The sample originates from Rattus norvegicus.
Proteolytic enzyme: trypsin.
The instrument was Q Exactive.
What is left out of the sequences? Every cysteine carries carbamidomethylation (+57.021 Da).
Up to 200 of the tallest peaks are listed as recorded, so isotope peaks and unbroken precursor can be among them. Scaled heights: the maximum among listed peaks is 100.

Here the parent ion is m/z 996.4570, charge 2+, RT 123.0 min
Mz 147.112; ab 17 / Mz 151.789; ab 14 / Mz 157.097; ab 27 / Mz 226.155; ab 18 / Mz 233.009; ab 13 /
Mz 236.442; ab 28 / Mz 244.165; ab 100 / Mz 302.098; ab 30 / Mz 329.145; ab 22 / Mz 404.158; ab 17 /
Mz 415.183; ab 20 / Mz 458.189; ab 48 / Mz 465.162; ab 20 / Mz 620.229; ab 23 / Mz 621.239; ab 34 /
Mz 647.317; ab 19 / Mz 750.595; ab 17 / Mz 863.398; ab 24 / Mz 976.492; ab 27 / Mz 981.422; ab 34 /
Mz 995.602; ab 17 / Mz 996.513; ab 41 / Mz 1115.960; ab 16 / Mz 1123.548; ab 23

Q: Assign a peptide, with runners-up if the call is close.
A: (+43.01)-IGDEYFTFITDCKDPK
Confidence: strong

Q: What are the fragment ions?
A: y2 = 244.165, b4 = 458.189, b5 = 621.239, int(GDE) = 302.098, y8 = 976.492, b1 = 157.097, y7 = 863.398, y9 = 1123.548, b3 = 329.145, int(GDEY) = 465.162, y5 = 647.317, y2-H2O = 226.155, int(DCK) = 404.158, y1 = 147.112